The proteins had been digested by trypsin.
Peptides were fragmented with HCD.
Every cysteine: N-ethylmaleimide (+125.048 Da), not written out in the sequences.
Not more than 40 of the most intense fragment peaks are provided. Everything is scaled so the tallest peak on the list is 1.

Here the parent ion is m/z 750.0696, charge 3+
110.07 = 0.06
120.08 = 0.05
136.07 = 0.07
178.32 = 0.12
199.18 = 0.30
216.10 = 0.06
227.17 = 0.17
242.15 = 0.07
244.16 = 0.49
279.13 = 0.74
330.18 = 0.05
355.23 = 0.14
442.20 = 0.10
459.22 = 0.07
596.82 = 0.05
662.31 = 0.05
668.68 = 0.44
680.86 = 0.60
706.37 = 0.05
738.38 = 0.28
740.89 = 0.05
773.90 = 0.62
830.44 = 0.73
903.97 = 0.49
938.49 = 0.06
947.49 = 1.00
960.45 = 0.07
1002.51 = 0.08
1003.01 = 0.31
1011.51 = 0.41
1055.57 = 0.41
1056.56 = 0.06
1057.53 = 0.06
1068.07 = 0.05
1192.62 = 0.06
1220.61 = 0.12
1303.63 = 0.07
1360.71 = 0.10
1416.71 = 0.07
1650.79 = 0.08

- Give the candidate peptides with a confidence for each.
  {"ILQSFLADPAHPESALNSIPK": "99%"}

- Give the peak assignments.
  y2 = 244.16 | y10 = 1055.57 | y11 = 1192.62 | y11(2+) = 596.82 | y13 = 1360.71 | y13(2+) = 680.86 | y14(2+) = 738.38 | y15(2+) = 773.90 | y16(2+) = 830.44 | y17(2+) = 903.97 | y18(2+) = 947.49 | y19(2+) = 1011.51 | y20(2+) = 1068.07 | b2 = 227.17 | b3 = 355.23 | y18-18(2+) = 938.49 | y19-18(2+) = 1002.51 | a2 = 199.18 | int QS = 216.10 | int LQ = 242.15 | Imm-H = 110.07 | Imm-F = 120.08

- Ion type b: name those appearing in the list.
  b2 and b3.

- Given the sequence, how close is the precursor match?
  The error is -1.3 ppm relative to the theoretical m/z of 750.0706.

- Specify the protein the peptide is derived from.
  Actin cortical patch component Lsb4 (Rt10032_c06g2599, A0A511KE42, Rhodotorula toruloides), residues 52 to 72; the same sequence is also encoded elsewhere (other genes: 2).